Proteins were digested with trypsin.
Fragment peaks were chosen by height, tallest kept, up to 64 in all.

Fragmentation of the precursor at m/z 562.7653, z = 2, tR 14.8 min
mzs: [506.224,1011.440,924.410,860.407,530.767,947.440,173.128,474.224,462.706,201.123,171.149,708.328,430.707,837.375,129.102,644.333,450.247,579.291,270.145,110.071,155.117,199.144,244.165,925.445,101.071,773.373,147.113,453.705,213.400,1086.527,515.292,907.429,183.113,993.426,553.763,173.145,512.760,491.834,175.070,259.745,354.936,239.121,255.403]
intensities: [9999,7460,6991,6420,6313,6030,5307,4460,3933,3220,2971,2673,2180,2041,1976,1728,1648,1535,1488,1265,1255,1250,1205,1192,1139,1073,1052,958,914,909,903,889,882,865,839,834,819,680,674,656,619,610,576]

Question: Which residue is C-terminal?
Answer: Lysine [K].

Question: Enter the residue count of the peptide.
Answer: Residues: 9.

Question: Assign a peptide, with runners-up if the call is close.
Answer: ISSEEERM[Oxidation]K - high

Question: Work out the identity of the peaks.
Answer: 129.102 (y1-H2O+) | 147.113 (y1+) | 173.128 (a2+) | 175.070 (int(SS)) | 183.113 (b2-H2O+) | 201.123 (b2+) | 270.145 (b3-H2O+) | 430.707 (y7-CH4SO++) | 450.247 (y3+) | 453.705 (y7-H2O++) | 462.706 (y7++) | 474.224 (y8-CH4SO++) | 506.224 (y8++) | 515.292 (y4-CH4SO+) | 530.767 (parent-CH4SO++) | 553.763 (parent-H2O++) | 579.291 (y4+) | 644.333 (y5-CH4SO+) | 708.328 (y5+) | 773.373 (y6-CH4SO+) | 837.375 (y6+) | 860.407 (y7-CH4SO+) | 924.410 (y7+) | 947.440 (y8-CH4SO+) | 993.426 (y8-H2O+) | 1011.440 (y8+)

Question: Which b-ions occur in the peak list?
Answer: b2.

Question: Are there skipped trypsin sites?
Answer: 1 (after R7).

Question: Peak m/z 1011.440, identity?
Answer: Ion: y8+. m/z: 1011.440. Corresponds to the last 8 residues (SSEEERMK), charge 1+.